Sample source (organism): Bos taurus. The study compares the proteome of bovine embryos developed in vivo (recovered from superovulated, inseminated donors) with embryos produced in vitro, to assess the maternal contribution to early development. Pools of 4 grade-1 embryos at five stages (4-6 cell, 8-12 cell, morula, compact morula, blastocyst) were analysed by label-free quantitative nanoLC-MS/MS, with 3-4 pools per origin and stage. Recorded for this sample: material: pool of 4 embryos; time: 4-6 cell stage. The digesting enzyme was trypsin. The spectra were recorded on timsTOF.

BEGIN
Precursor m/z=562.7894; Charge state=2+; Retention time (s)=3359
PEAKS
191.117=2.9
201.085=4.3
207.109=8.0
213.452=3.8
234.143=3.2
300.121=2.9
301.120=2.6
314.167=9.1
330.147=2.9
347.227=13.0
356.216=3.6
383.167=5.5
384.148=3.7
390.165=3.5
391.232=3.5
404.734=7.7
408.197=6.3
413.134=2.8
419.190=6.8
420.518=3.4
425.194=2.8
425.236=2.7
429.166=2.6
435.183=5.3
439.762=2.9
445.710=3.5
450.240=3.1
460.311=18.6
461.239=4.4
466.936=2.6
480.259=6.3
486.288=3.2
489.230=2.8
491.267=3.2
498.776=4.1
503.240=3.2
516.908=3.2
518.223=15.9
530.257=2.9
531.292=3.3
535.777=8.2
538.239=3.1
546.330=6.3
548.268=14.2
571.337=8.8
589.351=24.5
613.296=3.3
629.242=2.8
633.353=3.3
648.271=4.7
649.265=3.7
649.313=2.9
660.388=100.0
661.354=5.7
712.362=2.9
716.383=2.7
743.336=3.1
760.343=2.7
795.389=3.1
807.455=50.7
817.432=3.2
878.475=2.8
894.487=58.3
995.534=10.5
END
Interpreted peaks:
y2+	234.143
y3+	347.227
y4+	460.311
y5+	589.351
y6+	660.388
y7+	807.455
y8+	894.487
y9+	995.534
y5-H2O+	571.337
b3-H2O+	300.121
b5-H2O+	518.223
b7-H2O+	760.343
internal AE	201.085
internal AEL	314.167
internal ELI	356.216
internal SFAE	435.183
internal FAEL	461.239
Proposed sequence: ETSFAELISK
Match probability: 99%
PTMs: none; Chemical formula: C50H81N11O18; Calculated mass: 1123.5761 Da; Share of listed intensity explained: 64%; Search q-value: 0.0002; Taxon: Bos taurus; Neutral mass: 1123.564 Da; Order not fixed by the main ion series: S9-K10